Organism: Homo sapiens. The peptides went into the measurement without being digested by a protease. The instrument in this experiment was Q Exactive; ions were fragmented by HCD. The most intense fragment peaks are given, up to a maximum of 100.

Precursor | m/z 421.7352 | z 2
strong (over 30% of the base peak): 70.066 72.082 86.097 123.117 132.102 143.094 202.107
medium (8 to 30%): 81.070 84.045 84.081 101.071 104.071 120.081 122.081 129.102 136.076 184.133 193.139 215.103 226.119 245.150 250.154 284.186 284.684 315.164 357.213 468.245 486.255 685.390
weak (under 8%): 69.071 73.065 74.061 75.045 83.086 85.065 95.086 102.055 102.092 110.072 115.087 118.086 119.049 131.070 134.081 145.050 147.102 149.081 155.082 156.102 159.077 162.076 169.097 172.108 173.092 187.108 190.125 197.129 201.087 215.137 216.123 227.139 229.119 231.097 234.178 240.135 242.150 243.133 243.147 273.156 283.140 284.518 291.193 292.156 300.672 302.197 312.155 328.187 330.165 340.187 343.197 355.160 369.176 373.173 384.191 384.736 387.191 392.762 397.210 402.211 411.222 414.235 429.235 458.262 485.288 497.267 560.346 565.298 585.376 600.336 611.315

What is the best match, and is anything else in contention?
{"VDLTGPQL": "99%"}

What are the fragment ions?
70.066 imm(P), 72.082 imm(V), 74.061 imm(T), 84.045 imm(Q-NH3), 86.097 imm(L/I), 101.071 imm(Q), 132.102 y1+, 187.108 a2+, 215.103 b2+, 242.150 y2-H2O+, 243.133 y2-NH3+, 283.140 internal GPQ, 312.155 internal DLT-H2O, 328.187 b3+, 330.165 internal DLT, 340.187 y3-NH3+, 357.213 y3+, 384.191 internal TGPQ, 397.210 y4-NH3+, 411.222 b4-H2O+, 414.235 y4+, 429.235 b4+, 458.262 a5+, 468.245 b5-H2O+, 486.255 b5+, 497.267 y5-H2O+, 565.298 b6-H2O+

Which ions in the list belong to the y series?
y1, y3 and y4.

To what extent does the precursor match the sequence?
Calc. m/z 421.7345, error +1.6 ppm.